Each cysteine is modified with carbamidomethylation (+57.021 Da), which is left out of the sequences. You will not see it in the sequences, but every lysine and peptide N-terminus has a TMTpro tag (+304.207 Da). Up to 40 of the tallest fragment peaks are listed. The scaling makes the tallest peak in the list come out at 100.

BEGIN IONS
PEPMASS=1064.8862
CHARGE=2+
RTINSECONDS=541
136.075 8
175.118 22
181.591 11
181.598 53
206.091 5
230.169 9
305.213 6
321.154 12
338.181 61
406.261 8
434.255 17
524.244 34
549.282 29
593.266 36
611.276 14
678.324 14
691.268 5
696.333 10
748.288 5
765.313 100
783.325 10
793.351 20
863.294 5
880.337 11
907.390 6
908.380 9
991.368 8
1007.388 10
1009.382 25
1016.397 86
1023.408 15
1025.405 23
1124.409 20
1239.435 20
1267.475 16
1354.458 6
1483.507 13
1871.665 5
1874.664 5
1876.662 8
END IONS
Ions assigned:
y1 +R 175.118
y2 +Y 338.181
y4 +GE 524.244
y7 +GDS[Phospho] 863.294
b1 +E 434.255
b2 +D 549.282
b3 +E 678.324
b5 +ND 907.390
y2-NH3 321.154
y5-H3PO4 593.266
y7-H3PO4 765.313
y8-H3PO4 880.337
y9-H3PO4 1009.382
y10-H3PO4 1124.409
y11-H3PO4 1239.435
a1 406.261
imm Y 136.075
cleaved tag 305.213
Shortlist:
#1 EDENDDEDGDS[Phospho]GEYR (confident, 99%)
Elemental formula: C74[13C]7H119N20[15N]2O43P
Calculated mass: 2127.7715 Da
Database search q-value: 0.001
Source protein: Histidine-rich calcium-binding protein (Hrc, Q9WVE4)
Residues: 262-276
Taxon: Mus musculus
Neutral mass: 2127.758 Da

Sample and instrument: Organism(s): Mus musculus. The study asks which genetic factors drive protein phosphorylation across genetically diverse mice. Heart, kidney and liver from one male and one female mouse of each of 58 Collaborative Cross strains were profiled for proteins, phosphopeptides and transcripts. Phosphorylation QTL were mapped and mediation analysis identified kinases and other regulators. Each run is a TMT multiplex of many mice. Urea lysis, reduction/alkylation, Lys-C/trypsin digestion, TMT16plex (heart, kidney) or TMT11plex (liver) labelling with pooled reference channel, Fe-NTA phosphopeptide enrichment; nanoLC on Orbitrap Eclipse/Lumos, SPS-MS3, FAIMS. Experimental condition: strain: Collaborative Cross strains (mixed in multiplex); material: heart; treatment: fasted 6 hours; extract: Fe-NTA phosphopeptide enrichment; multiplexed samples: male and female mice of 58 Collaborative Cross strains plus pooled reference. Digest: trypsin. The fragmentation method was HCD.